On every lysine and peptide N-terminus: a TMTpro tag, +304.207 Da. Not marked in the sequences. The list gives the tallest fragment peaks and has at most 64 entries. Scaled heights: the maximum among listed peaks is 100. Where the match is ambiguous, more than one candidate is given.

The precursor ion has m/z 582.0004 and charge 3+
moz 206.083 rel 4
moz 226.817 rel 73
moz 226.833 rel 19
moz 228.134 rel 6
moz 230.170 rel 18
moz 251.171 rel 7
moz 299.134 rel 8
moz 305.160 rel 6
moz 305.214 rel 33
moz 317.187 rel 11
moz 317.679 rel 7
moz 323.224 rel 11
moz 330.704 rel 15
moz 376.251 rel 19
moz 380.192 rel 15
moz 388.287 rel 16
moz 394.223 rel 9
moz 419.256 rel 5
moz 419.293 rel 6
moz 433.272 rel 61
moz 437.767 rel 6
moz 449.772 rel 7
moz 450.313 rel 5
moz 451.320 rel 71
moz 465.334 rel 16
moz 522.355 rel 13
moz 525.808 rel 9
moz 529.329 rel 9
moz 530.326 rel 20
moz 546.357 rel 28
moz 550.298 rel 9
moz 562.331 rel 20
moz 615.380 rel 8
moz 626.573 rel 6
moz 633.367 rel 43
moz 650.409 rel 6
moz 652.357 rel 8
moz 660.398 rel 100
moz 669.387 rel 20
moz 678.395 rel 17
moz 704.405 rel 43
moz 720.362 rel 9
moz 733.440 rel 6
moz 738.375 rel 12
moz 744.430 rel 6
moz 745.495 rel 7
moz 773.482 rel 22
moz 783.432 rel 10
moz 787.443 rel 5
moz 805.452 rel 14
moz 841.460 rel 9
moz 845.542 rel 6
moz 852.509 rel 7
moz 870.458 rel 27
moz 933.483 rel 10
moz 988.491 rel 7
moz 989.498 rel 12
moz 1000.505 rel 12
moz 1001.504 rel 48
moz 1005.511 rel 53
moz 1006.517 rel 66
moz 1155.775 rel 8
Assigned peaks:
- 451.320: y1 +K
- 669.387: y2 +W(diox)
- 783.432: y3 +N
- 870.458: y4 +S
- 433.272: b1 +Q
- 546.357: b2 +L
- 660.398: b3 +N
- 773.482: b4 +L
- 652.357: y2-NH3
- 529.329: b2-NH3
- 305.214: cleaved tag
Match: QLNLTSNW(diox)K (highly likely, 90%)
Chemical formula: C65[13C]14H128N16[15N]4O23
Calculated monoisotopic mass: 1742.9812 Da
Mass error: -1.1 ppm
Share of listed intensity explained: 33%
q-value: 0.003
From protein: Pyruvate carboxylase (Bd3861, Q6MGR3)
Protein positions: 482-490
Organism: Bdellovibrio bacteriovorus

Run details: Enzymatic digestion was performed using trypsin. MS instrument: Orbitrap Fusion Lumos.